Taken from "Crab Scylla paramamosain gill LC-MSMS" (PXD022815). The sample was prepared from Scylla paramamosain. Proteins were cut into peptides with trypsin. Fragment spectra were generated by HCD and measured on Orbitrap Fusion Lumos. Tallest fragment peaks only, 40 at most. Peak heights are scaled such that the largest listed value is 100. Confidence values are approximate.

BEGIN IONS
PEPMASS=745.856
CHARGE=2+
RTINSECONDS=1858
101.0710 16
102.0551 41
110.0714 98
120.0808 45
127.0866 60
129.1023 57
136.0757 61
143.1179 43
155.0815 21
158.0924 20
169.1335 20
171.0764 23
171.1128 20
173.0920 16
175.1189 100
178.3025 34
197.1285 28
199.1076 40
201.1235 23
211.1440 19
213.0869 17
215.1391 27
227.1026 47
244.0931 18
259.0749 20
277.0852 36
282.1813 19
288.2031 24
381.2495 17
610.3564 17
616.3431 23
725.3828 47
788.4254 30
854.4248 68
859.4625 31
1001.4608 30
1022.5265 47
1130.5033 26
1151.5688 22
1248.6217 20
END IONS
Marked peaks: {"197.13": "b2", "381.25": "b4", "610.36": "b6", "725.38": "b7", "854.42": "b8", "1001.46": "b9", "1130.50": "b10", "102.06": "y1-H2O", "201.12": "y2-H2O", "169.13": "a2", "282.18": "internal-PLA", "101.07": "Q immonium"}
Hits:
1. VPLATQDEM[+15.9949]EAAVT, probability 99%
PTMs: oxidation on M9
Calculated monoisotopic mass: 1489.6970 Da
Matched intensity: 26%
Backbone bonds with an ion: 7 of 13
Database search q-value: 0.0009
Protein: Probable methylmalonate-semialdehyde/malonate-semialdehyde dehydrogenase [acylating], mitochondrial (O3P69_011646, A0AAW0T7E9)
Species: Scylla paramamosain
Cleavage: one end was not made by the enzyme